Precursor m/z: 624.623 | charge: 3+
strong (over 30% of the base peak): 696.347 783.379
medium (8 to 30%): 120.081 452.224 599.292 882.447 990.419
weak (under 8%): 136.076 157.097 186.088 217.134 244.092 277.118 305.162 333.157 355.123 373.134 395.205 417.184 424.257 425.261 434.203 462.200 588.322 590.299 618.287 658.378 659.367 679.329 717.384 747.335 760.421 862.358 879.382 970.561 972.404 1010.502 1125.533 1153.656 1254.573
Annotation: immonium F (120.081) | immonium Y (136.076) | int. GV (157.097) | b3 (186.088) | int. DQ (244.092) | int. FE (277.118) | a4 (305.162) | b4 (333.157) | int. EDQ-18 (355.123) | int. EDQ (373.134) | y3 (395.205) | a5 (434.203) | y4 (452.224) | b5 (462.200) | y5 (599.292) | b7 (618.287) | y6-17 (679.329) | y6 (696.347) | b8 (747.335) | y7 (783.379) | b9 (862.358) | y8 (882.447) | b10-18 (972.404) | b10 (990.419) | y9 (1010.502) | y10 (1125.533) | y11 (1254.573)
Putative IDs:
- GGAFEGVEDQVSPFGYGR [99%]
Mods: none
Chemical formula: C83H118N22O28
Backbone bonds with an ion: 12 of 17

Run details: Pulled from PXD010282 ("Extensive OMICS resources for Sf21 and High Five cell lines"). Organisms in this study: Spodoptera frugiperda and Trichoplusia ni. Experimental condition: strain: High Five; material: cells; extract: tryptic peptides, high pH reversed-phase prefractionated; method: MaxQuant Andromeda peak list, HCD FTMS. Digestion: trypsin. Charge deconvolution was applied to those fragments whose charge was readable.